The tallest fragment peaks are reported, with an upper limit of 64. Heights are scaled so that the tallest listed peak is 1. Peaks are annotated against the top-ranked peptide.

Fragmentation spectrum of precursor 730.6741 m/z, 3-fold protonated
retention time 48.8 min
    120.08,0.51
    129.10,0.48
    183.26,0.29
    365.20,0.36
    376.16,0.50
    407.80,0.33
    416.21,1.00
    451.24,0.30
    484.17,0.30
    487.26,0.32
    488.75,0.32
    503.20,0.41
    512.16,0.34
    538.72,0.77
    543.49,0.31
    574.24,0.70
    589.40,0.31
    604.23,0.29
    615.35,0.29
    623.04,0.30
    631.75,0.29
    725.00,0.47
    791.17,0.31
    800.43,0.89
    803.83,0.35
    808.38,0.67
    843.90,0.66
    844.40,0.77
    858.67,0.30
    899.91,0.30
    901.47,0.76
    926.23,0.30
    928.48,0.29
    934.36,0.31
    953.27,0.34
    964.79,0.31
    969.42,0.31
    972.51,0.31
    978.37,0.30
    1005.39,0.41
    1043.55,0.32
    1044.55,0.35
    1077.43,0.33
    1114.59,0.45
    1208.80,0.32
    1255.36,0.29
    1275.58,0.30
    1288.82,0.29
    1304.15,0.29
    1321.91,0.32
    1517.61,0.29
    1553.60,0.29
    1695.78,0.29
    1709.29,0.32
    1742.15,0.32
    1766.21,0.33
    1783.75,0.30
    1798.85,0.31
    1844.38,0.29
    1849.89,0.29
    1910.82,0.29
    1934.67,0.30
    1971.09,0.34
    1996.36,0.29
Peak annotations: {"416.21": "y4", "615.35": "y6", "365.20": "y8²⁺", "800.43": "y9", "901.47": "y10", "451.24": "y10²⁺", "972.51": "y11", "1043.55": "y12", "1114.59": "y13", "808.38": "y18²⁺", "843.90": "y19²⁺", "376.16": "b4", "934.36": "b9", "1005.39": "b10", "129.10": "y1-H2O", "725.00": "precursor-NH3³⁺", "120.08": "Imm-F", "844.40": "y19²⁺ 13C", "1044.55": "y12 13C"}
Best candidate: FGGNQADDEAAAAATAGGAKPGDK
Estimated confidence: confident
Calculated mass: 2188.9985 Da | Precursor mass error: +0.9 ppm | Matched intensity: 40% | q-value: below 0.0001 | Measured neutral mass: 2189.000 Da

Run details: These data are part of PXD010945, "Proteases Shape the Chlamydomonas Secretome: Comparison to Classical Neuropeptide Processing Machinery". The sample derives from Chlamydomonas reinhardtii. Experimental condition: material: soluble secretome of mating gametes; extract: SDS-PAGE gel slice, tryptic digest. Digest: trypsin. Mass spectrometer: Orbitrap Fusion.